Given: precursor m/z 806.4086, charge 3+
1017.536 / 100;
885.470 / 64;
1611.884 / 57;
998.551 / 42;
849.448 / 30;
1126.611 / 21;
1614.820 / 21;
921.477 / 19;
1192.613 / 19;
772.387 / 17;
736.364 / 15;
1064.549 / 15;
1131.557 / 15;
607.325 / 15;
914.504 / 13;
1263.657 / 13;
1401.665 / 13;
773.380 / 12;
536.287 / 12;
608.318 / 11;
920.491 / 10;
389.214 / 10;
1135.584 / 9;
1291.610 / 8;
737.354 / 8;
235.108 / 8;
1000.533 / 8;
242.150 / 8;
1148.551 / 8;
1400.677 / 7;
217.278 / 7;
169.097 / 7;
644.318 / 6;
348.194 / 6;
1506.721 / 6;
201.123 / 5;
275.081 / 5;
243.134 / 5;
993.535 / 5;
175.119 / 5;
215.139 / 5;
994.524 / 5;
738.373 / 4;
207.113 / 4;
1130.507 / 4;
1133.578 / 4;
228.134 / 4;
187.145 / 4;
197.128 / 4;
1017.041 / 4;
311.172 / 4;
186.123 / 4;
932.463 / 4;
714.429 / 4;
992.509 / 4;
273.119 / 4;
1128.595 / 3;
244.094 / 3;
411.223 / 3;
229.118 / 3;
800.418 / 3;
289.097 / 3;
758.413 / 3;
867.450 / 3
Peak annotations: 389.214 is y4, 536.287 is y5 +F, 607.325 is y6 +A, 736.364 is y7 +E, 849.448 is y8 +L, 920.491 is y9 +A, 1017.536 is y10 +P, 1291.610 is y12 +C[Carbamidomethyl]N, 186.123 is b2 +KG, 644.318 is b6, 772.387 is b7 +Q, 885.470 is b8 +I, 998.551 is b9 +I, 1126.611 is b10 +Q, 1400.677 is b12 +C[Carbamidomethyl]N, 201.123 is y2-NH3, 1401.665 is y13-H2O, 169.097 is b2-NH3, 867.450 is b8-H2O, 932.463 is b17-H2O^2, 800.418 is precursor-H2O^3, 187.145 is internal TL-CO, 197.128 is internal TL-H2O, 215.139 is internal TL, 242.150 is internal QI, 243.134 is internal LE, 244.094 is internal DQ, 275.081 is internal C[Carbamidomethyl]N, 289.097 is internal QC[Carbamidomethyl], 411.223 is internal PALE
Likeliest peptide: KGTLEDQIIQC[Carbamidomethyl]NPALEAFGNAK
Estimated probability: 99%
Mods: carbamidomethylation on C11
Monoisotopic mass: 2416.2057 Da
Precursor error: -0.7 ppm
Cleavages seen: 13 of 21

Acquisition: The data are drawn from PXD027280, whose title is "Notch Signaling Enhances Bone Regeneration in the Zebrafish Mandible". The sample was prepared from Danio rerio. Experimental condition: material: regenerating mandible tissue. Digestion enzyme: trypsin. Instrument = Q Exactive HF. Processing: isotope clusters collapsed and converted to charge 1; other peaks left as measured.